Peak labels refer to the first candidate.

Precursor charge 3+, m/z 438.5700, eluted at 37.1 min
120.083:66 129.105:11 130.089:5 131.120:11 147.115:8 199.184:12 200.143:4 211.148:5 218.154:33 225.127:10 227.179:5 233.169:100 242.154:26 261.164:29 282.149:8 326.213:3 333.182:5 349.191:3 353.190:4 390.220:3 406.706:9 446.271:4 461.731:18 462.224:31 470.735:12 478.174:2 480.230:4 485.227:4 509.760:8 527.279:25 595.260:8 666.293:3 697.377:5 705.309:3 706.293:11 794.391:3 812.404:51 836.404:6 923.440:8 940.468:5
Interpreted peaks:
F immonium: 120.083
y1-H2O: 129.105
y1-NH3: 130.089
y1: 147.115
int(II-CO): 199.184
y2-H2O: 200.143
y2: 218.154
int(II): 227.179
a2: 233.169
int(IQ): 242.154
b2: 261.164
y3: 333.182
y7++: 349.191
y8++: 406.706
y4: 446.271
y9-H2O++: 461.731
y9-NH3++: 462.224
y9++: 470.735
y10++: 527.279
y7: 697.377
y8-H2O: 794.391
y8: 812.404
y9-NH3: 923.440
y9: 940.468
Peptide candidates:
#1 FIIQN[+0.9840]GGHLDAK (99%)
Mods: deamidation on N5
Elemental formula: C59H92N16O18
Monoisotopic mass: 1312.6776 Da
Matched intensity: 84%
Bond coverage: 8 of 11
Protein match: Arf-GAP with SH3 domain, ANK repeat and PH domain-containing protein 3 (ASAP3, Q8TDY4)
Order taken from the database: F1-I2, G6-H8

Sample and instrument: The analysed material came from Homo sapiens. Acquired with HCD fragmentation.